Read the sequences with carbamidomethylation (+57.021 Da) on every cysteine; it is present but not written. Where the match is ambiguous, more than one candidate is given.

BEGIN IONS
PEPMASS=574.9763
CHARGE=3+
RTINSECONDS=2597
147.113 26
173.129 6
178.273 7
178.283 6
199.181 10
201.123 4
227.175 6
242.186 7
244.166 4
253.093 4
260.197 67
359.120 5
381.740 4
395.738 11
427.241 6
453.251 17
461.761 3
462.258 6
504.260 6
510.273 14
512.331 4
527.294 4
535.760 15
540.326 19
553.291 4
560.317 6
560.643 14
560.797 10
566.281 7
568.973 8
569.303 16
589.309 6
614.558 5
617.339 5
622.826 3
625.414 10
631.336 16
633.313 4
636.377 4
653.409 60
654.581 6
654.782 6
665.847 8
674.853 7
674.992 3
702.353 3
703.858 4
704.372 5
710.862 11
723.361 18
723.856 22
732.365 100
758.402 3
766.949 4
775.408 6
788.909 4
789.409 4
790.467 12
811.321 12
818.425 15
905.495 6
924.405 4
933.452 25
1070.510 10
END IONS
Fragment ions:
147.11  y1 +K
260.20  y2 +L
462.26  y4 +SD
818.43  y7 +NEL
933.45  y8 +D
1070.51  y9 +H
535.76  y9²⁺
427.24  b3 +[Carbamyl]-LRN
540.33  b4 +L
653.41  b5 +L
790.47  b6 +H
395.74  b6²⁺
905.50  b7 +D
453.25  b7²⁺
510.27  b8²⁺ +N
631.34  b10²⁺ +EL
674.85  b11²⁺ +S
732.37  b12²⁺ +D
788.91  b13²⁺ +L
242.19  y2-H2O
775.41  y13-NH3²⁺
636.38  b5-NH3
566.28  b9-NH3²⁺
622.83  b10-NH3²⁺
665.85  b11-H2O²⁺
723.36  b12-H2O²⁺
723.86  b12-NH3²⁺
512.33  a4
625.41  a5
568.97  precursor-H2O³⁺
569.30  precursor-NH3³⁺
173.13  internal LS-CO
199.18  internal LL-CO
201.12  internal LS
227.18  internal LL
253.09  internal HD
359.12  internal DNE
789.41  b13²⁺+i
Match: [Carbamyl]-LRNLLHDNELSDLK [likely, 80%]
Precursor neutral mass: 1721.907 Da

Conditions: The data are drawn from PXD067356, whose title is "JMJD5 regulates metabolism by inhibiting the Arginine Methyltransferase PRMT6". Organisms in this study: Homo sapiens and Mus musculus. Recorded for this sample: genotype: JMJD5 catalytically dead mutant. The proteins were cleaved with trypsin. Fragmentation: HCD; instrument: Orbitrap Fusion Lumos.